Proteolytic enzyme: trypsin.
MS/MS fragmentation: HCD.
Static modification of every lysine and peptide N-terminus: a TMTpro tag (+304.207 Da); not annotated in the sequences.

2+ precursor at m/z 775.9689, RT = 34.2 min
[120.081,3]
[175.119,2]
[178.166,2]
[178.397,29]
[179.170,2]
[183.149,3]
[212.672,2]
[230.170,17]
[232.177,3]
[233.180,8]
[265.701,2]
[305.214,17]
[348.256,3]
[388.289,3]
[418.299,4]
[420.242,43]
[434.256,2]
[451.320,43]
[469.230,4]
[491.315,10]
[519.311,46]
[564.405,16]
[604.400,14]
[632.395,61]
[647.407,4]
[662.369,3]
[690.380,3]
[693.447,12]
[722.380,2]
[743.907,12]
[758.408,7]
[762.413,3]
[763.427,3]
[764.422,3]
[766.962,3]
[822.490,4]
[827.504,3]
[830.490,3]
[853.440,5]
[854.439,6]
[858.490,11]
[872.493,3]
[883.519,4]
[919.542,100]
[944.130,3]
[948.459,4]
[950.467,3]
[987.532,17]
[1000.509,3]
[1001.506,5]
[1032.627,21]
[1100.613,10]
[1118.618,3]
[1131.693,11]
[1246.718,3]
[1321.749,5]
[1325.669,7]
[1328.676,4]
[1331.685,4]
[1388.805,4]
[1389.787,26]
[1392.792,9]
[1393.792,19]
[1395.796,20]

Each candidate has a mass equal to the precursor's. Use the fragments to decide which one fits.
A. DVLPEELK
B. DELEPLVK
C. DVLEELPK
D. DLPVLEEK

Answer: A
The b and y ion matches total 13 for A, 5 for B, 8 for C and 5 for D.

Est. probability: 99%
Peak labels: 451.320 [y1], 564.405 [y2], 693.447 [y3], 822.490 [y4], 919.542 [y5], 1032.627 [y6], 1131.693 [y7], 420.242 [b1], 519.311 [b2], 632.395 [b3], 858.490 [b5], 987.532 [b6], 1100.613 [b7], 491.315 [a2], 604.400 [a3], 830.490 [a5], 766.962 [parent-H2O(2+)], 469.230 [int LPEE], 305.214 [cleaved tag]